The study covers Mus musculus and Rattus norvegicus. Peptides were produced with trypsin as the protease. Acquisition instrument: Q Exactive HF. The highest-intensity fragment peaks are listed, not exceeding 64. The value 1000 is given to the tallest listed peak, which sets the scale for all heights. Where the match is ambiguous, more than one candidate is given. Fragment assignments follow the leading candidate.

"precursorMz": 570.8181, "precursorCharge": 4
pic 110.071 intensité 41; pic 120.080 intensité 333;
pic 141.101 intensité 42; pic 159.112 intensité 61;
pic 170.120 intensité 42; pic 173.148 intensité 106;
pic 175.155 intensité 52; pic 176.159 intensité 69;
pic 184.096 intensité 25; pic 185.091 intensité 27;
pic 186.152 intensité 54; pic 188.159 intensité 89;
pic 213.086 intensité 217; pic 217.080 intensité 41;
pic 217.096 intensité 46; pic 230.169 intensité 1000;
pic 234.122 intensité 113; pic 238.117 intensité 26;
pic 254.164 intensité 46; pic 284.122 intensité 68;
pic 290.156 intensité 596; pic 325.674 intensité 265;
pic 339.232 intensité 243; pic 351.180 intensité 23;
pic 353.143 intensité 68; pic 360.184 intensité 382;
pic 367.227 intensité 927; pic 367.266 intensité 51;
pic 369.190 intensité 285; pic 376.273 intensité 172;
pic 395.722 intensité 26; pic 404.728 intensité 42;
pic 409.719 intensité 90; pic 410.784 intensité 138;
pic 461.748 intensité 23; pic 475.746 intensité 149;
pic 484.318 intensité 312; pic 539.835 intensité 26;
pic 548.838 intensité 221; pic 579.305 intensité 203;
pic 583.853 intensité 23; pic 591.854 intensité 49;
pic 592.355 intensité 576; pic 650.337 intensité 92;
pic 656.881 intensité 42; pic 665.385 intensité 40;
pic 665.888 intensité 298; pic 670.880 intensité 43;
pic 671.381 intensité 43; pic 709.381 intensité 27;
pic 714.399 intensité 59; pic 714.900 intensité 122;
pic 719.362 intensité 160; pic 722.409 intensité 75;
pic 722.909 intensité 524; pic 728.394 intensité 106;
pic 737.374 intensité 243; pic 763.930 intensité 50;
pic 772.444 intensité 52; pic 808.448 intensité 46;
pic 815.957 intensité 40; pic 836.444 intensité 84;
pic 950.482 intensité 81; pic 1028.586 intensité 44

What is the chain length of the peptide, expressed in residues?
A total of 14 residues.

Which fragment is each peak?
110.071	Imm-H
120.080	Imm-F
185.091	PD-CO internal
213.086	PD internal
217.080	SE internal
230.169	whole tag
284.122	PDA internal
290.156	b3(2+)
325.674	b4(2+)
339.232	a1
360.184	b5-H2O(2+)
367.227	b1
367.266	y2(2+)
369.190	b5(2+)
376.273	y1
409.719	b6-H2O(2+)
410.784	y3(2+)
475.746	b7(2+)
484.318	y4(2+)
539.835	y5-H2O(2+)
548.838	y5(2+)
579.305	b3
592.355	y6(2+)
650.337	b4
656.881	y7-H2O(2+)
665.888	y7(2+)
709.381	a5
714.399	y8-NH3(2+)
719.362	b5-H2O
722.909	y8(2+)
737.374	b5
763.930	y9-NH3(2+)
772.444	y9(2+)
808.448	a6
815.957	y10(2+)
836.444	b6
950.482	b7

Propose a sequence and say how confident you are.
(+229.16)-HPDASVNFSEFSK(+229.16)K(+229.16), probability 99%